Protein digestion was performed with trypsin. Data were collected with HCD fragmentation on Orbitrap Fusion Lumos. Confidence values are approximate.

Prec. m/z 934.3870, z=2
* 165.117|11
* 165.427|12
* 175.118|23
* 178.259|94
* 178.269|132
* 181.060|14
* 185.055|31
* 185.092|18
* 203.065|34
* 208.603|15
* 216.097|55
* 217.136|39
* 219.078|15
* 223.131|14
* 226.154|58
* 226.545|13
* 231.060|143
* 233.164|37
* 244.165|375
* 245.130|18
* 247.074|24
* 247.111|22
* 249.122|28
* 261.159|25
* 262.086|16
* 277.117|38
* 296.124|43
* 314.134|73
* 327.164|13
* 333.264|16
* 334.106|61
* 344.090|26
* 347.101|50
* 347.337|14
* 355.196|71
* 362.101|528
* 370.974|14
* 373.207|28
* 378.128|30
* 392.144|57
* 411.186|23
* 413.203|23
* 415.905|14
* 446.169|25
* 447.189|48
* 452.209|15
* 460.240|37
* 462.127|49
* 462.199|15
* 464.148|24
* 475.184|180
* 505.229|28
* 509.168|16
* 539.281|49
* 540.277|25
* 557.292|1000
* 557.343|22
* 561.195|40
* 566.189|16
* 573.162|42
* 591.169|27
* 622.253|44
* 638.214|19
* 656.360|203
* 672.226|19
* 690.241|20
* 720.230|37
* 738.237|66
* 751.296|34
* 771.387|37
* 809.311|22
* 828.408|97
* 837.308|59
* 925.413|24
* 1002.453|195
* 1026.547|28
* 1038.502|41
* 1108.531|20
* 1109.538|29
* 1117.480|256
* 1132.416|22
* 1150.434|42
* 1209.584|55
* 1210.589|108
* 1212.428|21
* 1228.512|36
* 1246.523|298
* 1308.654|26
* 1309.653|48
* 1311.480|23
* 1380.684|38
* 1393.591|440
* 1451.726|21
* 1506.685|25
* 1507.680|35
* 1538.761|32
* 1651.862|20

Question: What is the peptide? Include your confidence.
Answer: DDMIFEDC[+71.0371]GDVPSEPK
Certainty: high, 90%

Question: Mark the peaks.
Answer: 185.092 -> int(PS) | 203.065 -> a2 | 217.136 -> int(MI-CO) | 219.078 -> int(DM-CO) | 226.154 -> y2-H2O | 231.060 -> b2 | 233.164 -> int(IF-CO) | 244.165 -> y2 | 245.130 -> int(MI) | 247.074 -> int(DM) | 249.122 -> int(FE-CO) | 261.159 -> int(IF) | 277.117 -> int(FE) | 296.124 -> int(PSE-H2O) | 314.134 -> int(PSE) | 334.106 -> a3 | 344.090 -> b3-H2O | 347.101 -> int(DC[+71.0371]G) | 355.196 -> y3-H2O | 362.101 -> b3 | 373.207 -> y3 | 392.144 -> int(FED) | 411.186 -> int(PSEP) | 413.203 -> int(VPSE) | 446.169 -> int(C[+71.0371]GDV) | 447.189 -> a4 | 460.240 -> y4 | 462.127 -> int(DC[+71.0371]GD) | 475.184 -> b4 | 505.229 -> int(IFED) | 539.281 -> y5-H2O | 557.292 -> y5 | 566.189 -> int(FEDC[+71.0371]) | 622.253 -> b5 | 656.360 -> y6 | 751.296 -> b6 | 771.387 -> y7 | 828.408 -> y8 | 1002.453 -> y9 | 1117.480 -> y10 | 1228.512 -> y11-H2O | 1246.523 -> y11 | 1311.480 -> b11 | 1393.591 -> y12 | 1506.685 -> y13 | 1507.680 -> y13 iso1

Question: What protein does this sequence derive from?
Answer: Sodium/potassium-transporting ATPase subunit beta (ATP1B1, A0A096MRZ6, Papio anubis), residues 119 to 134.

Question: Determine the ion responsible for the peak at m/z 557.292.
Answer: The peak at m/z 557.292 is the ion y5, which here means the last 5 residues (PSEPK), charge 1+.

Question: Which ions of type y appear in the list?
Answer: y2, y3, y4, y5, y6, y7, y8, y9, y10, y11, y12 and y13.